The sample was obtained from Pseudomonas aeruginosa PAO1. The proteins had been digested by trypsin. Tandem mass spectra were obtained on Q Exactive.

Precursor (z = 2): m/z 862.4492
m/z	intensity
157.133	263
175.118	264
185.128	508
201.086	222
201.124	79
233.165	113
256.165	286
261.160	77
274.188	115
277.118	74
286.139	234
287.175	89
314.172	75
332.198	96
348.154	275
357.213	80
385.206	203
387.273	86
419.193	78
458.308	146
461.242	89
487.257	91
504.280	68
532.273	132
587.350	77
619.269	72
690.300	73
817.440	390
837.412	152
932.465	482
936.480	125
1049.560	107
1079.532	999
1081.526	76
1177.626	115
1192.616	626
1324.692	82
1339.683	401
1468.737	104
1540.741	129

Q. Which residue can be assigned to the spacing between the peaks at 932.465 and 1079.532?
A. Gap: 147.067 | Match: phenylalanine (F) | Residue mass: 147.068

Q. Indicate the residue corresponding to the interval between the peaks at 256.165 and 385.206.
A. The gap comes to 129.041. The residue that fits is glutamate (E), residue mass 129.043.

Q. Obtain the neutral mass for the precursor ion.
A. The m/z less the proton mass (1.00728), all multiplied by 2, is 1722.884 Da.

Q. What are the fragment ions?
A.
157.133,a2
175.118,y1
185.128,b2
201.086,AE internal
233.165,FL-CO internal
256.165,b3
261.160,FL internal
274.188,y2
277.118,EF internal
314.172,LAE internal
348.154,AEF internal
357.213,a4
385.206,b4
387.273,y3
458.308,y4
461.242,LAEF internal
504.280,a5
532.273,b5
587.350,y5
817.440,y7
932.465,y8
1079.532,y9
1192.616,y10
1339.683,y11
1468.737,y12

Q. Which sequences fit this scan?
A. ALAEFLFDTEEALVR (99%)
Likely also present: IGDLFQLVSEADFIR (2+), giving b3 286.139, y7 837.412, y8 936.480, y9 1049.560, y11 1324.692